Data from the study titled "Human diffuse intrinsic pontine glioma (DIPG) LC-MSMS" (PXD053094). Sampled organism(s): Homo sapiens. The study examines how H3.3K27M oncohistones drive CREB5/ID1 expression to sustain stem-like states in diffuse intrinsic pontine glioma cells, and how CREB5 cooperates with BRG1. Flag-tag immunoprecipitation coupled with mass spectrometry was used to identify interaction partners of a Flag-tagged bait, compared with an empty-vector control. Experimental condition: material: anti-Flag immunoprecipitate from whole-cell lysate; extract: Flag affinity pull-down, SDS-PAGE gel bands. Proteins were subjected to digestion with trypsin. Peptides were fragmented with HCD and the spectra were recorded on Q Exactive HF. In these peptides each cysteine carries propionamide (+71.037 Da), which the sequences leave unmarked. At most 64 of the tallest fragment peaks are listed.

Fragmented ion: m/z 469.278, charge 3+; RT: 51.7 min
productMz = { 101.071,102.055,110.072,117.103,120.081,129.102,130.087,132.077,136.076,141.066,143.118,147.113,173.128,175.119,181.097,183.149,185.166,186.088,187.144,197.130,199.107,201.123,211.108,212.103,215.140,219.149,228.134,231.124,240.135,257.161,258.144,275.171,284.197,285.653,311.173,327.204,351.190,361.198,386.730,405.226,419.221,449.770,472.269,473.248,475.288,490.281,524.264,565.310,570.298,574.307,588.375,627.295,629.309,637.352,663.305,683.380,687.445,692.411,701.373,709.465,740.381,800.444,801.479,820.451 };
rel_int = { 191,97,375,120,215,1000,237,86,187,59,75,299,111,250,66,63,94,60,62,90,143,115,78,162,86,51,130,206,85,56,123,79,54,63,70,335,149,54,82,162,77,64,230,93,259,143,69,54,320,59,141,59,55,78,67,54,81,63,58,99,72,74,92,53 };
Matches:
- ELKHPNVISLQK (0.99)
Intensity explained: 48%
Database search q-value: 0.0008
Source protein: Cyclin-dependent kinase 8 (CDK8, P49336)
Species: Homo sapiens
Precursor neutral mass: 1404.812 Da
Fragment ions: {"imm Q": 101.071, "a1": 102.055, "imm H": 110.072, "y1-H2O": 129.102, "y1-NH3": 130.087, "y1": 147.113, "a2": 215.140, "y2-H2O": 257.161, "y2-NH3": 258.144, "y2": 275.171, "int. PNV": 311.173, "int. NVI": 327.204, "b6-H2O^2": 351.190, "y8^2": 449.770, "y4": 475.288, "b4-H2O": 490.281, "y5": 588.375, "y6": 687.445, "b6-H2O": 701.373, "b7-H2O": 800.444, "y7": 801.479}